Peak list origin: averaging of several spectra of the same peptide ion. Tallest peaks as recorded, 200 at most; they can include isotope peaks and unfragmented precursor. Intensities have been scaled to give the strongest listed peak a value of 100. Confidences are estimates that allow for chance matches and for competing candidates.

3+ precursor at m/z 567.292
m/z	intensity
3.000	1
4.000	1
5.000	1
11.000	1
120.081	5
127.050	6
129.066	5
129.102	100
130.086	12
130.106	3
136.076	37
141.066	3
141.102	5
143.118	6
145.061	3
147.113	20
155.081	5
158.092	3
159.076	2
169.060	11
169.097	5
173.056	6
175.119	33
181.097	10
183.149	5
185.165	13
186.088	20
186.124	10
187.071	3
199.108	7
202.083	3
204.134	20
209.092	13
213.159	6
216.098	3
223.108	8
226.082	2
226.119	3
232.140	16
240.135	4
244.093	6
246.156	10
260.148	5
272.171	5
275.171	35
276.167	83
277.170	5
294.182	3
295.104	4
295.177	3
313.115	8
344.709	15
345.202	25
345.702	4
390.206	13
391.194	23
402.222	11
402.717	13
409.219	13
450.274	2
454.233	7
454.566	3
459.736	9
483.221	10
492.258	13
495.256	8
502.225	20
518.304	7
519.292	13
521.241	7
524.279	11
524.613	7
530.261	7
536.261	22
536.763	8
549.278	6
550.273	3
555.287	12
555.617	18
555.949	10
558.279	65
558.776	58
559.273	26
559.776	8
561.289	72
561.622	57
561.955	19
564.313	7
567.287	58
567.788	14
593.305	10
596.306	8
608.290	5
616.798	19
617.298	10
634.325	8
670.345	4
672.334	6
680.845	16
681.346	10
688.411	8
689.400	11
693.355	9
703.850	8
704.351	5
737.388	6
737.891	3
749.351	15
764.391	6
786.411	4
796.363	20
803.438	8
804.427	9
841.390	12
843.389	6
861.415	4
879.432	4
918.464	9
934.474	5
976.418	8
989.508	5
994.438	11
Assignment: EPIKNEANN(deam)GLKN(deam)TR
Chance of being right: 45%
Other possibilities: EPIKNEAN(deam)NGLKN(deam)TR, 45%; EPIKNEAN(deam)N(deam)GLKNTR, 5%
These differ only in where the modification sits.
From protein: Peptidyl-prolyl cis-trans isomerase B (ppiB, P23869)
Position in protein: 66-80
Interpreted peaks (best match): y2 (276.167); p-18^3 (561.289); p^3 (567.287); p-18^3 iso1 (561.622); y1 (175.119); y6^2 (345.202); y3 (391.194); p-18^3 iso2 (561.955); y11^2 (616.798); y12^2 (680.845); b2-18 (209.092); y4 (519.292); y7^2 (402.717); b9-17 (994.438); y14^3 (524.279); y6 (689.400); y12^2 iso1 (681.346); y11^2 iso1 (617.298); y8 (918.464); y8^2 (459.736); b6-18 (693.355); y7 (804.427); y9^2 (495.256); b13-18^2 (703.850); b5-18 (564.313); y12^3 (454.233); y14^3 iso1 (524.613); a2 (199.108); y13^2 (737.388); b7-18 (764.391); y12-17^2 (672.334); y4^2 (260.148); y11-17^2 (608.290); y2 iso1 (277.170); y9 (989.508); b13-18^2 iso1 (704.351); b8-17 (879.432); y6^2 iso1 (345.702); y7-18 (786.411); y12^3 iso1 (454.566); y1-17 (158.092); y13^2 iso1 (737.891); b4-18 (450.274)

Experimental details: The sample originates from Escherichia coli. Fragmentation was done with HCD.